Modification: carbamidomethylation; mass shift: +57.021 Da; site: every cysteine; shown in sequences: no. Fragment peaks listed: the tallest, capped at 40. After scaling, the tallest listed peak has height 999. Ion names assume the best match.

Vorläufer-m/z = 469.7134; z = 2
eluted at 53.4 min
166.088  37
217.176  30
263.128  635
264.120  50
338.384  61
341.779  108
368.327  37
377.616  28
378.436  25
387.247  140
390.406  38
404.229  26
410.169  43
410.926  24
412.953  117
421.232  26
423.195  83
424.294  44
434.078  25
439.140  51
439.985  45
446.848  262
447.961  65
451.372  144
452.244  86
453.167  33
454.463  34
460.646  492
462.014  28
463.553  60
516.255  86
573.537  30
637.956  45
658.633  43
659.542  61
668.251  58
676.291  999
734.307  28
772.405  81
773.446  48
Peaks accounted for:
y1	166.088
b4	516.255
b5	676.291
Putative IDs: {"RPDFCPF": "probable"}
Elemental formula: C43H59N11O11S; Calculated mass: 937.4116 Da; Error: +0.7 ppm; Matched intensity: 26%; Protein's organism: Homo sapiens; Observed mass: 937.412 Da; Stretches of unproven order: R1-F4

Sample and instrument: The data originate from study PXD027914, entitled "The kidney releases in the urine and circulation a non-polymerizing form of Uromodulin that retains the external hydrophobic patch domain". Taxon: Homo sapiens. Sample conditions: method: Orbitrap Fusion Lumos, chymotrypsin digest, CID. Digested with chymotrypsin. Ions fragmented via CID.